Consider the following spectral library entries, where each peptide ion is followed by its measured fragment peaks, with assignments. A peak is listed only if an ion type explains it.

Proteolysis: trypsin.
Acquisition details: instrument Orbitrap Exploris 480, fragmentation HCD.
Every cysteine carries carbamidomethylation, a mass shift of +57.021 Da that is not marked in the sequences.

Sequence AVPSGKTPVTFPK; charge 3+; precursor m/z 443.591
120.081=26% [Imm-F]; 129.102=100% [y1-18]; 130.086=51% [y1-17]; 143.118=66% [a2]; 147.113=88% [y1];
171.113=23% [b2]; 244.165=49% [y2]; 386.889=57% [y11^3+]; 531.305=21% [y10^2+]; 579.829=37% [y11^2+];
688.404=26% [y6]; 721.388=18% [b8-17]; 789.446=15% [y7]
ID confidence: confident

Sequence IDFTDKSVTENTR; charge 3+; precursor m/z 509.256
102.055=21% [Imm-E]; 120.081=39% [Imm-F]; 175.119=28% [y1]; 201.123=78% [a2]; 229.118=24% [b2];
467.751=13% [y8^2+]; 492.245=27% [FTDK internal]; 575.788=25% [y10^2+]; 620.299=34% [y5]; 649.315=35% [y11^2+];
697.829=19% [y12-18^2+]; 698.328=22% [y12-17^2+]; 706.836=100% [y12^2+]; 719.365=23% [y6]; 806.399=62% [y7];
1049.520=15% [y9]
ID confidence: confident

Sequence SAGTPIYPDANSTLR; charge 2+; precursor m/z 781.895
131.081=13% [a2]; 136.076=3% [Imm-Y]; 141.066=2% [b2-18]; 159.076=21% [b2]; 175.119=3% [y1];
183.149=20% [PI-28 internal]; 211.144=24% [PI internal]; 216.098=13% [b3]; 288.201=2% [y2]; 289.150=5% [a4];
299.135=8% [b4-18]; 317.145=16% [b4]; 374.207=15% [PIY internal]; 396.187=4% [b5-18]; 414.198=2% [b5];
437.224=4% [y8^2+]; 509.272=7% [b6-18]; 518.756=15% [y9^2+]; 527.282=3% [b6]; 590.326=2% [y5];
623.825=33% [y11^2+]; 661.362=11% [y6]; 672.335=8% [b7-18]; 674.347=2% [y12^2+]; 690.346=3% [b7];
693.853=3% [y13-18^2+]; 772.895=6% [prec-18^2+]; 776.390=4% [y7]; 856.420=2% [y8-17]; 873.442=100% [y8];
1036.505=50% [y9]; 1149.591=10% [y10]; 1246.643=79% [y11]
ID confidence: confident

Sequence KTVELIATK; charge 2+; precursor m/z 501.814
101.107=4% [a1]; 102.055=4% [Imm-E]; 129.102=100% [y1-18]; 130.086=9% [y1-17]; 147.113=16% [y1];
230.150=4% [b2]; 248.160=8% [y2]; 319.198=7% [y3]; 432.283=3% [y4]; 443.251=4% [TVEL internal];
492.813=7% [prec-18^2+]; 493.305=12% [prec-17^2+]; 545.369=3% [y5]; 674.411=7% [y6]; 684.435=3% [b6];
755.473=4% [b7]; 773.478=18% [y7]; 856.518=6% [b8]; 874.525=25% [y8]
ID confidence: confident